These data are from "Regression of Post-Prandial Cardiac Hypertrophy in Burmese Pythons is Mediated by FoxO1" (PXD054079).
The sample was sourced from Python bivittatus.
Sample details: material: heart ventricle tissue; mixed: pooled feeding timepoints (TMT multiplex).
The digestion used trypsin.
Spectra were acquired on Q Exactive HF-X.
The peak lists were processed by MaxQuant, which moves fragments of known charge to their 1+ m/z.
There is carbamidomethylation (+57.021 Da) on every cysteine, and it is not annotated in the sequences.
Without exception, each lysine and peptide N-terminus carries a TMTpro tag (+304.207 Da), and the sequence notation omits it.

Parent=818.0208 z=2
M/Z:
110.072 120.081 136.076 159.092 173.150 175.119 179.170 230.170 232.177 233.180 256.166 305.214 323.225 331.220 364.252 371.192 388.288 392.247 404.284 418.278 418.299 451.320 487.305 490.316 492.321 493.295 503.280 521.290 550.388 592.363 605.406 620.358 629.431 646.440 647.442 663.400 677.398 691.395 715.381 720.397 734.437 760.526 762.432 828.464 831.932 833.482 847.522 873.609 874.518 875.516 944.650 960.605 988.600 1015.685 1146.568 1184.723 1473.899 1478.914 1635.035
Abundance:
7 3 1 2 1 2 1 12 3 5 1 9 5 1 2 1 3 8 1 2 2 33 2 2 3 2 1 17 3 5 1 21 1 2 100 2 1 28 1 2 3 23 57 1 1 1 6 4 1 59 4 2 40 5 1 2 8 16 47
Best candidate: SEVAAIIPVK - 99%
Modifications: only the fixed ones
Monoisotopic mass: 1634.0264 Da
Precursor error: +0.4 ppm
Bond coverage: 9 of 9
From protein: Transmembrane protein 223 (TMEM223, A0A9F2RAJ0)
Stretches of unproven order: none
Explained peaks: [(256.166, "internal AAI"), (305.214, "cleaved tag"), (364.252, "a_1"), (371.192, "internal EVAA"), (392.247, "b_1"), (451.320, "y_1"), (493.295, "a_2"), (503.280, "b_2-H2O"), (521.290, "b_2"), (550.388, "y_2"), (592.363, "a_3"), (620.358, "b_3"), (629.431, "y_3-H2O"), (647.442, "y_3"), (663.400, "a_4"), (691.395, "b_4"), (734.437, "a_5"), (760.526, "y_4"), (762.432, "b_5"), (847.522, "a_6"), (873.609, "y_5"), (875.516, "b_6"), (944.650, "y_6"), (960.605, "a_7"), (988.600, "b_7"), (1015.685, "y_7"), (1184.723, "b_9"), (1635.035, "prec")]